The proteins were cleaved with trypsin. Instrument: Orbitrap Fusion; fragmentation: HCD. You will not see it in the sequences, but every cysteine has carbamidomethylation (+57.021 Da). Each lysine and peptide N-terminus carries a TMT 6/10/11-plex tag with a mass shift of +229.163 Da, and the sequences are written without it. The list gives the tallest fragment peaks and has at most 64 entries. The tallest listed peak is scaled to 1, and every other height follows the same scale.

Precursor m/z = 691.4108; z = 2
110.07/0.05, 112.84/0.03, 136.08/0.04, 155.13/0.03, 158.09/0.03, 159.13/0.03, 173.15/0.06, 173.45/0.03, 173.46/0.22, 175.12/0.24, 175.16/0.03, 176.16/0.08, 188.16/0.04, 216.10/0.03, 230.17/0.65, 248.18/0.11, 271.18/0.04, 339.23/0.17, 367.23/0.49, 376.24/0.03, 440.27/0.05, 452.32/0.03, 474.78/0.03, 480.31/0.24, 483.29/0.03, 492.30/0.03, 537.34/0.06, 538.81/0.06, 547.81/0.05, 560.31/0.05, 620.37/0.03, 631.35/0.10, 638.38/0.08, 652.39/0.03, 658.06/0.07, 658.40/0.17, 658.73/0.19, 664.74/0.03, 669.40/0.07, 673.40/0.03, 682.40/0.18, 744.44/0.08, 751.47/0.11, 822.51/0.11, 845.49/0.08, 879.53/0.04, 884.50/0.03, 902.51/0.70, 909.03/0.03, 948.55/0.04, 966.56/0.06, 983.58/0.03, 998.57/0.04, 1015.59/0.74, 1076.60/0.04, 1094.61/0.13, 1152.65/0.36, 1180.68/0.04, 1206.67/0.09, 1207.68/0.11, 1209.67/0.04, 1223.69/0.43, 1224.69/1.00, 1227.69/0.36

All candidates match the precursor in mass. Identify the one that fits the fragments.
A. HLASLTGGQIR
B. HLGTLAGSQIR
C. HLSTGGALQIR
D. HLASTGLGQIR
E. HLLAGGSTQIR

Answer B: HLGTLAGSQIR. The matched b and y ions number 14 for A, 19 for B, 9 for C, 11 for D and 9 for E.

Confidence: 99%
Peak annotations: 175.12: y1 | 560.31: y5 | 631.35: y6 | 744.44: y7 | 845.49: y8 | 902.51: y9 | 1015.59: y10 | 367.23: b1 | 480.31: b2 | 537.34: b3 | 638.38: b4 | 751.47: b5 | 376.24: b5++ | 822.51: b6 | 879.53: b7 | 440.27: b7++ | 966.56: b8 | 1094.61: b9 | 547.81: b9++ | 158.09: y1-NH3 | 271.18: y2-NH3 | 884.50: y9-H2O | 998.57: y10-NH3 | 620.37: b4-H2O | 948.55: b8-H2O | 474.78: b8-H2O++ | 1076.60: b9-H2O | 538.81: b9-H2O++ | 339.23: a1 | 452.32: a2 | 682.40: prec-H2O++ | 216.10: int SQ | 110.07: imm. H | 230.17: tag ion